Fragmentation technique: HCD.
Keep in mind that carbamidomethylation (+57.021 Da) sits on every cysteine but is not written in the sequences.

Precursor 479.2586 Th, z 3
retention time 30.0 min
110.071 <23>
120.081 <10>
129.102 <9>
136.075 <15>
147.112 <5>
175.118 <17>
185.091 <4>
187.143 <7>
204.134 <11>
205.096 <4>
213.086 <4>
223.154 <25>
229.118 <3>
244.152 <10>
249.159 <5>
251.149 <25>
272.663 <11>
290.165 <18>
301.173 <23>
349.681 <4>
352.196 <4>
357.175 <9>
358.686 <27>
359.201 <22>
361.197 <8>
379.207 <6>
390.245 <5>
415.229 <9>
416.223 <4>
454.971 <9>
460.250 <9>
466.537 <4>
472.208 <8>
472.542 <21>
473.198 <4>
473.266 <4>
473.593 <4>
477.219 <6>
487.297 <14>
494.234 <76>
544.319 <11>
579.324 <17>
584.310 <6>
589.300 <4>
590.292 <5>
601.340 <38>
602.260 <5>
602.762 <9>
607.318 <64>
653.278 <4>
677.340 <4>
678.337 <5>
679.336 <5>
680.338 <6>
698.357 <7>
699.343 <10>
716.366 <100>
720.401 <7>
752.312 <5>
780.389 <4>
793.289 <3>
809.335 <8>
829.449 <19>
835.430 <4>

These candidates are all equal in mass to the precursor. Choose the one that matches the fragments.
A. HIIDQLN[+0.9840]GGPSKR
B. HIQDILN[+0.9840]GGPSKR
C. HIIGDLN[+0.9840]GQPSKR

It's B: HIQDILN[+0.9840]GGPSKR. Matched b and y ions per candidate: 16 for A, 18 for B and 5 for C.

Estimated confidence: 99%
Labelled peaks: 175.118 is y1 | 390.245 is y3 | 487.297 is y4 | 244.152 is y4++ | 544.319 is y5 | 272.663 is y5++ | 601.340 is y6 | 301.173 is y6++ | 716.366 is y7 | 358.686 is y7++ | 829.449 is y8 | 415.229 is y8++ | 251.149 is b2 | 379.207 is b3 | 494.234 is b4 | 607.318 is b5 | 720.401 is b6 | 835.430 is b7 | 584.310 is y6-NH3 | 698.357 is y7-H2O | 699.343 is y7-NH3 | 349.681 is y7-H2O++ | 361.197 is b3-H2O | 590.292 is b5-NH3 | 223.154 is a2 | 579.324 is a5 | 185.091 is internal-PS | 229.118 is internal-DI | 357.175 is internal-IQD | 110.071 is immonium H